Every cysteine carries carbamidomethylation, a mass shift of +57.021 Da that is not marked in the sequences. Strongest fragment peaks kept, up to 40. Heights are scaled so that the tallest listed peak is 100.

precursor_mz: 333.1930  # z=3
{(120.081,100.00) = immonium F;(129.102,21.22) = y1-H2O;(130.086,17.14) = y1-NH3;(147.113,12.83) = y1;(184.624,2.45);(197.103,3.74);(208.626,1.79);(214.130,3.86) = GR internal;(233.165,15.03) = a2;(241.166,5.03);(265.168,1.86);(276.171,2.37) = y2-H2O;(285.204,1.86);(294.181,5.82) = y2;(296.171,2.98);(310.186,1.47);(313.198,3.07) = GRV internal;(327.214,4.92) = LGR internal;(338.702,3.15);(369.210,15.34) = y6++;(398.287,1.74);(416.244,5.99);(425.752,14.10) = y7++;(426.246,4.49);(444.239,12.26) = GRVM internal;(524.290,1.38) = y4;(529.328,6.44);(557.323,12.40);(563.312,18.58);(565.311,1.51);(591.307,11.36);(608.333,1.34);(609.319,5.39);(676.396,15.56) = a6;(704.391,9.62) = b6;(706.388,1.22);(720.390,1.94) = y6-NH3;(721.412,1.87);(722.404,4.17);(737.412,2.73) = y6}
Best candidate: FLGRVMFK
Estimated probability: 99%
Modifications: none; Elemental formula: C48H76N12O9S; Calculated mass: 996.5579 Da; Precursor mass error: -0.7 ppm; Backbone bonds with an ion: 5 of 7; Species: Homo sapiens

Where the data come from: In terms of species, the sample is from Homo sapiens. The digestion used trypsin. The method of fragmentation was HCD.